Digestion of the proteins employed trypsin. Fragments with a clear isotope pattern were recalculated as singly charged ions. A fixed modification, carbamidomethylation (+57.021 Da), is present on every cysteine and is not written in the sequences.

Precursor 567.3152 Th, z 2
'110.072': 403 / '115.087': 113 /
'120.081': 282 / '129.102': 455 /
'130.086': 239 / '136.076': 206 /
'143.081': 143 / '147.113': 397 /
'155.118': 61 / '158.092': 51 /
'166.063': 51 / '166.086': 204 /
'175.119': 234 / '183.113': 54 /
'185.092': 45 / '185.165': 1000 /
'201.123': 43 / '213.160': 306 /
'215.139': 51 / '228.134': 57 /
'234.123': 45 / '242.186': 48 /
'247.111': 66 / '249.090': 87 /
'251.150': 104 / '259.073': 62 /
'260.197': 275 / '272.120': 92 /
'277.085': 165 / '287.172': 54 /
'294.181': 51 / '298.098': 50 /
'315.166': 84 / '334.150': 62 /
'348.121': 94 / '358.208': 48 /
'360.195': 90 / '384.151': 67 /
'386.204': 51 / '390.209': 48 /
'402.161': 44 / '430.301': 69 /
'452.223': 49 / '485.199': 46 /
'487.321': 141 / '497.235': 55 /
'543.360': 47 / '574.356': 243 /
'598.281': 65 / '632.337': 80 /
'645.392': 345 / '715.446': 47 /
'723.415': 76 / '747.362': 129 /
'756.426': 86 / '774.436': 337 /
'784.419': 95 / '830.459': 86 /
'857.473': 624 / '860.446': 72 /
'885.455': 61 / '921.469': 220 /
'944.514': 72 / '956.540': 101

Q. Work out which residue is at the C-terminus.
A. That is lysine (K).

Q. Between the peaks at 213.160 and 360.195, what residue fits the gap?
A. The two peaks differ by 147.035; this matches methionine (M) with oxidation, residue mass 147.035.

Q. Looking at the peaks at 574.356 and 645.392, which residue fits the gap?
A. The gap is 71.036, which matches alanine (A), residue mass 71.037.

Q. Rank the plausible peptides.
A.
1. LVM(ox)EASGGILK	very high

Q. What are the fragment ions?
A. y1-H2O (129.102); y1-NH3 (130.086); y1 (147.113); a2 (185.165); b2 (213.160); int. GGI (228.134); y2-H2O (242.186); int. VM(ox) (247.111); int. M(ox)E-CO (249.090); int. M(ox)E-H2O (259.073); y2 (260.197); int. M(ox)E (277.085); int. SGGI (315.166); int. M(ox)EA (348.121); b3 (360.195); y4 (430.301); y5 (487.321); y6 (574.356); y7 (645.392); y8-H2O (756.426); y8 (774.436); y9-CH4SO (857.473); y9 (921.469); y10-CH4SO (956.540)

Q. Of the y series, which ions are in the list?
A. y1, y2, y4, y5, y6, y7, y8 and y9.